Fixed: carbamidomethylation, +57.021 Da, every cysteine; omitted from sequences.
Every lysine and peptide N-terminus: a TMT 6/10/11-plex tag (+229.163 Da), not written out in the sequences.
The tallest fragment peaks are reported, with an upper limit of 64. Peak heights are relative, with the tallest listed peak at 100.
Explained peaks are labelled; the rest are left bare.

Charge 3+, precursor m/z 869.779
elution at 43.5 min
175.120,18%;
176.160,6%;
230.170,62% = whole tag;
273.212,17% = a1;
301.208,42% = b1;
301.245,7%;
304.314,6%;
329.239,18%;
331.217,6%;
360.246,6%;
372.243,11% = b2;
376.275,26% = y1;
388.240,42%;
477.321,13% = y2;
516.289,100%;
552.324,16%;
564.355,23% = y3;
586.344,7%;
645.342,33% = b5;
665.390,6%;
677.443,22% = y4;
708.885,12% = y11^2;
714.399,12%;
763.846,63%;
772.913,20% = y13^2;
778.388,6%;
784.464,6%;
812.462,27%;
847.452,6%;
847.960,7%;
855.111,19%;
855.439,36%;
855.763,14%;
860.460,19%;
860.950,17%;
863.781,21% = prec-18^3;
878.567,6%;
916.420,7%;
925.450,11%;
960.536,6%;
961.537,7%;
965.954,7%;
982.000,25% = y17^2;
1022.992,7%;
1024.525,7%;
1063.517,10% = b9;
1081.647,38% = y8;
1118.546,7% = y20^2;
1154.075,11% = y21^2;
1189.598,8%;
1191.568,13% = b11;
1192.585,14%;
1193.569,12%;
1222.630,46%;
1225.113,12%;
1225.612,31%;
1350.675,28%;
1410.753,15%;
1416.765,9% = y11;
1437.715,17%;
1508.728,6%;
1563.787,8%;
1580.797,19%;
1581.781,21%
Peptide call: AASADSTTEGAPTDGFTVLSTK plus a sodium ion in place of a proton (+21.982 Da), site not determined [toss-up]

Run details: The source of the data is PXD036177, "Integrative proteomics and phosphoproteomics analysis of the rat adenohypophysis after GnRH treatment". The sample analysed here came from Rattus norvegicus. Conditions of this sample: material: adenohypophysis; multiplexed conditions: negative control and GnRH (gonadorelin) treated. Protease used: trypsin. MS/MS on Q Exactive HF, fragmentation by HCD.